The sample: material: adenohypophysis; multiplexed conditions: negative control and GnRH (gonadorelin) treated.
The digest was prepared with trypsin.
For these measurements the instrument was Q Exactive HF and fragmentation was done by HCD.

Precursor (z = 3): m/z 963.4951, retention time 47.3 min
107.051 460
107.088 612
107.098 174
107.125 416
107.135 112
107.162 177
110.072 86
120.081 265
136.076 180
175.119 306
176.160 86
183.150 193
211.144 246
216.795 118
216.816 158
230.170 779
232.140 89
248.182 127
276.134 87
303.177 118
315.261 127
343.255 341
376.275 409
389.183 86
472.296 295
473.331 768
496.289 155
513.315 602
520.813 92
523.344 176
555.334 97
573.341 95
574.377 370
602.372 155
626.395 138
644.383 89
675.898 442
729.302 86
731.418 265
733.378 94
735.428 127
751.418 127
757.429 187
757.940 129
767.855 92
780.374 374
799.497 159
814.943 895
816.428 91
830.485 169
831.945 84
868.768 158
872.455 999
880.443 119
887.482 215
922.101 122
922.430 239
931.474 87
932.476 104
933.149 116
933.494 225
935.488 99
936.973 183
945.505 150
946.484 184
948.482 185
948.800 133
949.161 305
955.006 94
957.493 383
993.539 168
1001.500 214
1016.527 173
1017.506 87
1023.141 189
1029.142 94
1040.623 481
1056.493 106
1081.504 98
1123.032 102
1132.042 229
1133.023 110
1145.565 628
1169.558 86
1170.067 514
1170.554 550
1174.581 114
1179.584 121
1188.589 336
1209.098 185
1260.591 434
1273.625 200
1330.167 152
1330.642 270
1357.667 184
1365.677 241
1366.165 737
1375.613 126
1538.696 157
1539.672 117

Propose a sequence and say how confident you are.
#1 [TMT6plex]-LETC[Carbamidomethyl]FLK[TMT6plex]YDDEEC[Carbamidomethyl]TLPIAGR	99%

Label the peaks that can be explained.
ion	m/z
b10^2+	872.455
b9^2+	814.943
cleaved tag	230.170
y10	1145.565
y5	513.315
b7^2+	675.898
y11	1260.591
prec-H2O^3+	957.493
b1	343.255
b15^2+	1188.589
y1	175.119
b2	472.296
imm. F	120.081
internal-LP	211.144
b14^2+	1132.042
y8	887.482
b12^2+	1001.500
y19^2+	1273.625
internal-LP-CO	183.150
b8^2+	757.429
y18^2+	1209.098
y14^2+	948.482
b19^2+	1357.667
b11^2+	936.973
imm. Y	136.076
y9	1016.527
b6	993.539
y13	1538.696
y5-NH3	496.289
y6	626.395
a1	315.261
y12	1375.613
b15-H2O^2+	1179.584
b5	880.443
y3	303.177
b14-H2O^2+	1123.032
b13^2+	1081.504
b3-H2O	555.334
b3	573.341
b4	733.378
y2	232.140

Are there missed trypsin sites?
1 missed, following K7.

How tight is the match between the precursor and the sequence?
With a calculated m/z of 963.4907, the error comes to +4.6 ppm.

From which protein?
Fibrillin-1 (Fbn1, A6HPX0), residues 956 to 975.